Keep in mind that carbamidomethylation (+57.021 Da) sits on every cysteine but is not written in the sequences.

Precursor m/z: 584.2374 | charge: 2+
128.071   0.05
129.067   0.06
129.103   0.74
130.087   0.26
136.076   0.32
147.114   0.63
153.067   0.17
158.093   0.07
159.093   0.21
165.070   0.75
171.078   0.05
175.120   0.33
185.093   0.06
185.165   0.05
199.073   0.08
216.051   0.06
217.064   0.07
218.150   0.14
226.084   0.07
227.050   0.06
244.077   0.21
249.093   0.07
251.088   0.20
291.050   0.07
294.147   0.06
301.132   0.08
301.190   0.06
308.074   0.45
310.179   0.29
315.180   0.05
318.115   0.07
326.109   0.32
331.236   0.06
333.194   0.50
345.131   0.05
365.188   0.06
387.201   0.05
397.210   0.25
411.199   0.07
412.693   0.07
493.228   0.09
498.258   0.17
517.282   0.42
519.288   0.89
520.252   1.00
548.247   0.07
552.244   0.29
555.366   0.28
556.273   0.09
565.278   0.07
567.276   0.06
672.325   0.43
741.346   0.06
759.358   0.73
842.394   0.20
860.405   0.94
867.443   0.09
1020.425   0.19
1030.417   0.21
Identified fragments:
  860.405 y8
  129.103 y1-18
  759.358 y7
  147.114 y1
  308.074 b2
  672.325 y6
  136.076 Imm-Y
  310.179 y2
  552.244 parent-64^2
  130.087 y1-17
  397.210 y3
  244.077 b2-64
  842.394 y8-18
  1020.425 y9
  498.258 y4
  741.346 y7-18
  567.276 y5-18
Candidate sequences:
* M[Oxidation]CTSSSTSYK (prob. 0.99)
Modified residues: oxidation on M1; Molecular formula: C45H74N12O20S2; Calculated monoisotopic mass: 1166.4584 Da; Matched intensity: 46%; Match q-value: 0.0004; Measured neutral mass: 1166.460 Da; Residues whose order the peaks leave open: none

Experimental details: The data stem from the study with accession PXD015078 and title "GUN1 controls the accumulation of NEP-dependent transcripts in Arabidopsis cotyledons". The sample originates from Arabidopsis thaliana. Conditions of this sample: strain: Col-0; genotype: wild type; material: seedlings (cotyledons); treatment: none (no lincomycin); time: 6 days after sowing; extract: soluble protein fraction. Digested with trypsin. The mass spectrometer was Q Exactive.